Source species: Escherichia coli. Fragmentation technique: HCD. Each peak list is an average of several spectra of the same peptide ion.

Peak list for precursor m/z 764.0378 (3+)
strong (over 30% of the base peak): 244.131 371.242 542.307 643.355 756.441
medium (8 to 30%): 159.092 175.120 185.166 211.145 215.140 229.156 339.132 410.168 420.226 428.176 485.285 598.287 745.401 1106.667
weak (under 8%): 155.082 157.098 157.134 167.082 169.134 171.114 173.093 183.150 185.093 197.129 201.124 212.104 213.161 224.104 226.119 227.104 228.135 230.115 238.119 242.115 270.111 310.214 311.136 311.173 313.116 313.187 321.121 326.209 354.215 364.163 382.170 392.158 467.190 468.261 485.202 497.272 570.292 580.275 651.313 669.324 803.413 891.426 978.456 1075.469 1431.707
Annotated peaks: y1 +R (175.120), y3 +PV (371.242), y4 +N (485.285), y5 +G (542.307), y6 +T (643.355), y7 +L (756.441), b3 +DGP (270.111), b5 +SA (428.176), b6 +G (485.202), b7 +I (598.287), b8 +A (669.324), y3-NH3 (354.215), y4-NH3 (468.261), b4-H2O (339.132), b5-H2O (410.168), b6-H2O (467.190), b7-H2O (580.275), b8-H2O (651.313), a3 (242.115), a7 (570.292), int. GP (155.082), int. PS-CO (157.098), int. PS-H2O (167.082), int. PV-CO (169.134), int. GI (171.114), int. TA (173.093), int. PS (185.093), int. LV-CO (185.166), int. PV (197.129), int. NP (212.104), int. LV (213.161), int. LT (215.140), int. NPV (311.173), int. AGIA (313.187), int. PSAGIA (497.272)
Best candidate: DGPSAGIAMC[+57.0215]TALVSCLTGNPVR
Est. probability: 0.99
Also possible: none found
PTMs: carbamidomethylation on C10
Chemical formula: C94H160N28O32S3
Calculated monoisotopic mass: 2289.0916 Da
Source protein: Lon protease (lon, P0A9M0)
Protein positions: 676-698
Stretches of unproven order: D1-P3, S4-A5, M9-C16, P21-V22